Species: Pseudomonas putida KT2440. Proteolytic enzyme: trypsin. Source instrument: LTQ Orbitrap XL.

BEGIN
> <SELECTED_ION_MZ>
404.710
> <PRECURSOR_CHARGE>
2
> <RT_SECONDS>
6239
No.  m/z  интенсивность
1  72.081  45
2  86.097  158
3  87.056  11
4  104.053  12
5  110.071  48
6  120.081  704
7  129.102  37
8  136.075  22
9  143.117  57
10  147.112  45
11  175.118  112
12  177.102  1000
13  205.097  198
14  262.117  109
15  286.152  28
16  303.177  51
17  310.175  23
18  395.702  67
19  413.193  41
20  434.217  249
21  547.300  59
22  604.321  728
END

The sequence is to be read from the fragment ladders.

The 2+ precursor at m/z 404.710 corresponds to a neutral mass of 807.405 Da.

Take water plus a proton (19.018) as the start and read the y series from the C-terminus:
y1 175.118: +156.100 = R
y2 303.177: +128.059 = Q
y3 434.217: +131.040 = M
y4 547.300: +113.083 = L/I
y5 604.321: +57.021 = G
Spacing between the final y ion and MH+: 204.09 = possibly F + G (order not shown)

From the N-terminus, the b series, with one proton (1.007) as its origin:
b2 205.097: +204.090 = possibly F + G (order not shown)
b3 262.117: +57.020 = G

Putting the steps together: (204.090 Da)GLMQR. This is not a full sequence. I and L are not distinguished.

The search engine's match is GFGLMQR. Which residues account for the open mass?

GF accounts for the 204.090 gap (calc. 204.090).
The peptide's calculated mass is 807.406 Da.

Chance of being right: 99%
Fragment annotation: y1 175.12 | y2 303.18 | y3 434.22 | y4 547.30 | y5 604.32 | b2 205.10 | b3 262.12 | y2-NH3 286.15 | a2 177.10 | precursor-H2O++ 395.70 | immonium L/I 86.10 | immonium M 104.05 | immonium F 120.08